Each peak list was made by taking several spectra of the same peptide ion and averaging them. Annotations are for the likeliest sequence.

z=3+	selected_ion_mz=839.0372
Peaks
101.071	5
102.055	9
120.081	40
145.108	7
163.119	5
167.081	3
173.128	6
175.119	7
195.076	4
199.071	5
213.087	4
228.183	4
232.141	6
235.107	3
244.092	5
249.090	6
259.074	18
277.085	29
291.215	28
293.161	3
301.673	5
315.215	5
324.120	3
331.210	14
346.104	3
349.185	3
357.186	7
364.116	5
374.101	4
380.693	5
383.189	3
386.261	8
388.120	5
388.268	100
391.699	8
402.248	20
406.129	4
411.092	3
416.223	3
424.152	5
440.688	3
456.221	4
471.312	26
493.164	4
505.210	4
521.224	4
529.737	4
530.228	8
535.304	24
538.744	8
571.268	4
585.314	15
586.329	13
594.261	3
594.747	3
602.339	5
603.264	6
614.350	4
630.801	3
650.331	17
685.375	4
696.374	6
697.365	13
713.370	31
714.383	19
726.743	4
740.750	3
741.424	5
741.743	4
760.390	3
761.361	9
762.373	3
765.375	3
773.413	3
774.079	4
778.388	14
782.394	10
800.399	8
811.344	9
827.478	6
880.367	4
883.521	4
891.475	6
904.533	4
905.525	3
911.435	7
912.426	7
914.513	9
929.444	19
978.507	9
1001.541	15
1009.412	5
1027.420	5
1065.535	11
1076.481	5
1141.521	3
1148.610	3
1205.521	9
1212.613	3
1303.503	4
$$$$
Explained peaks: 291.215 = y1, 388.268 = y2, 535.304 = y3, 650.331 = y4, 778.388 = y5, 891.475 = y6, 978.507 = y7, 1065.535 = y8, 232.141 = b1, 331.210 = b2, 402.248 = b3, 811.344 = b6, 1027.420 = b8, 471.312 = y3-CH4SO, 586.329 = y4-CH4SO, 714.383 = y5-CH4SO, 761.361 = y5-NH3, 380.693 = y5-H2O^2+, 827.478 = y6-CH4SO, 914.513 = y7-CH4SO, 1001.541 = y8-CH4SO, 585.314 = b5-H3PO4, 713.370 = b6-H3PO4, 800.399 = b7-H3PO4, 880.367 = b7-H2O, 929.444 = b8-H3PO4, 1009.412 = b8-H2O, 244.092 = int QD, 424.152 = int MEY, 101.071 = imm(Q), 102.055 = imm(E), 145.108 = whole tag, 762.373 = y5-NH3 isotope
Candidates:
* [+144.1021]-SVAS[+79.9663]NQSEMEYSSLQDM[+15.9949]PK[+144.1021] [confident]
Chemical formula: C95[13C]6H164N25[15N]2O41PS2 | Theoretical neutral mass: 2514.0899 Da | Backbone bonds with an ion: 13 of 18 | From protein: Cell cycle and apoptosis regulator protein 2 (Ccar2, Q8VDP4) | Location: 674-692 | Species: Mus musculus

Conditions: Species sampled: Mus musculus. The method of fragmentation was HCD.